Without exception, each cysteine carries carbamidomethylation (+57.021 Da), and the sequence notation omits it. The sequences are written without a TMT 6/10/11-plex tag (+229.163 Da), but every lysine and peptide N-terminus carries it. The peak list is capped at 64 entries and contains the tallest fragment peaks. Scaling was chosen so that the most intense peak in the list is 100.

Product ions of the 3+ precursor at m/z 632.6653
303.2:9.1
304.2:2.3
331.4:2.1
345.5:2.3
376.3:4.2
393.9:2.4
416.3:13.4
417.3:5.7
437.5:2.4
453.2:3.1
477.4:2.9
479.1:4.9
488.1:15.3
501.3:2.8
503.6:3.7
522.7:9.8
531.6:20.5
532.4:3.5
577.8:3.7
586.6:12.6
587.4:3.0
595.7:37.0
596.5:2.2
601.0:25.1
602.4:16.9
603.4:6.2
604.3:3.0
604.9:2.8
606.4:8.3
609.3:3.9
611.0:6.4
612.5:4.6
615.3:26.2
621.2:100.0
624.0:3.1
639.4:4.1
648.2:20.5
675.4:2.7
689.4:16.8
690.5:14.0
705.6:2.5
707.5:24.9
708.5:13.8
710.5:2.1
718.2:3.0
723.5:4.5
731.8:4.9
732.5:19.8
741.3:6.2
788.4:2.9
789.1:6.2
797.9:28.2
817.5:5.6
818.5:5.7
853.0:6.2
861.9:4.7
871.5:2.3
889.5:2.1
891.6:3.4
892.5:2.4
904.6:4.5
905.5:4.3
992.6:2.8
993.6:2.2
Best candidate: VYNTPSTSQSWLQR (confidence 0.99)
PTMs: only the fixed ones | Calculated monoisotopic mass: 1894.9740 Da | Mass error: +0.0 ppm | Explained intensity: 42% | Bond coverage: 9 of 13 | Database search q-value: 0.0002 | Order not fixed by the main ion series: V1-N3, P5-S6, Q13-R14
Fragment annotation:
303.2:9.1 <y2>
304.2:2.3 <?>
331.4:2.1 <?>
345.5:2.3 <?>
376.3:4.2 <?>
393.9:2.4 <?>
416.3:13.4 <y3>
417.3:5.7 <?>
437.5:2.4 <?>
453.2:3.1 <?>
477.4:2.9 <?>
479.1:4.9 <?>
488.1:15.3 <b7-H2O²⁺>
501.3:2.8 <?>
503.6:3.7 <?>
522.7:9.8 <?>
531.6:20.5 <b8-H2O²⁺>
532.4:3.5 <?>
577.8:3.7 <?>
586.6:12.6 <?>
587.4:3.0 <?>
595.7:37.0 <y10²⁺>
596.5:2.2 <?>
601.0:25.1 <?>
602.4:16.9 <y4>
603.4:6.2 <y4 13C>
604.3:3.0 <?>
604.9:2.8 <?>
606.4:8.3 <b3>
609.3:3.9 <?>
611.0:6.4 <?>
612.5:4.6 <?>
615.3:26.2 <?>
621.2:100.0 <?>
624.0:3.1 <?>
639.4:4.1 <?>
648.2:20.5 <b10²⁺>
675.4:2.7 <?>
689.4:16.8 <y5>
690.5:14.0 <?>
705.6:2.5 <?>
707.5:24.9 <b4>
708.5:13.8 <b4 13C>
710.5:2.1 <?>
718.2:3.0 <?>
723.5:4.5 <?>
731.8:4.9 <?>
732.5:19.8 <?>
741.3:6.2 <?>
788.4:2.9 <?>
789.1:6.2 <?>
797.9:28.2 <b12²⁺>
817.5:5.6 <y6>
818.5:5.7 <?>
853.0:6.2 <?>
861.9:4.7 <?>
871.5:2.3 <?>
889.5:2.1 <?>
891.6:3.4 <b6>
892.5:2.4 <b6 13C>
904.6:4.5 <y7>
905.5:4.3 <?>
992.6:2.8 <b7>
993.6:2.2 <b7 13C>

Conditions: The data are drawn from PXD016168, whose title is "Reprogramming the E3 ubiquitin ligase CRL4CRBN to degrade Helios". This sample is of Homo sapiens origin. Conditions of this sample: run type: fraction series; strain: Jurkat; material: cells; health: T-cell acute lymphoblastic leukemia cell line; time: 4 hours; tmt channels: vehicle (DMSO) x3, ALV1 1 µM, ALV2 1 µM; fraction: 18. The protease used was trypsin. Spectra were recorded on Orbitrap Fusion Lumos using CID fragmentation. The fragment scans are low resolution (about ±0.5 m/z).